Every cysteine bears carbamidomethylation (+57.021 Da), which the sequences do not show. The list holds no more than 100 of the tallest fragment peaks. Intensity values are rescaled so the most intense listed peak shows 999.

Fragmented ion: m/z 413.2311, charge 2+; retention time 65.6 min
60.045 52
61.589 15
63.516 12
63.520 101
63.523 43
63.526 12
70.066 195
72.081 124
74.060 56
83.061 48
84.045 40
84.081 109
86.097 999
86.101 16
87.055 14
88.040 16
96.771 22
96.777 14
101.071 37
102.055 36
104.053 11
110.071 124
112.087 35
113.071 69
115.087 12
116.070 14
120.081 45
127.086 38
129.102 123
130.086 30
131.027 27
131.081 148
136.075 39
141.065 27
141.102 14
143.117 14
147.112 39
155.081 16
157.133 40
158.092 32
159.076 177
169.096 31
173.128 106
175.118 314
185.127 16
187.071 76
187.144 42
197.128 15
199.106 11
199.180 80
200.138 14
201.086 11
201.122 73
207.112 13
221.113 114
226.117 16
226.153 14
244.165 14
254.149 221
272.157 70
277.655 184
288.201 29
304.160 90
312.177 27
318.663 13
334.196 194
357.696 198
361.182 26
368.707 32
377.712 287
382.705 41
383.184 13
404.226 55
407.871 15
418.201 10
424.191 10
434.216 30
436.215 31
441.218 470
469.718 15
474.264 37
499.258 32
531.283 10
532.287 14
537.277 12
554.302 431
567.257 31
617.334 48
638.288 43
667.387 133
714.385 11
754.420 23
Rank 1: SAIIEHR (strong, 95%)
Monoisotopic mass: 824.4505 Da
Precursor neutral mass: 824.448 Da
Cleavage: one end was not made by the enzyme
Ion assignments:
60.05 a1
84.05 E-H2O immonium
86.10 L/I immonium
102.06 E immonium
110.07 H immonium
112.09 R-NH3 immonium
131.08 a2
141.07 b2-H2O
157.13 int(AI-CO)
158.09 y1-NH3
159.08 b2
175.12 y1
185.13 int(AI)
244.17 a3
254.15 b3-H2O
272.16 b3
277.66 y4 2+
312.18 y2
334.20 y5 2+
404.23 precursor-H2O 2+
424.19 y3-NH3
441.22 y3
537.28 y4-NH3
554.30 y4
667.39 y5

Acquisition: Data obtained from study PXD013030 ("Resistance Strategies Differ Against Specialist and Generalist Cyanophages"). Experimental condition: organism: Synechococcus; treatment: cyanophage infection. Peptides were produced with trypsin as the protease. Instrument: Q Exactive; fragmentation: HCD.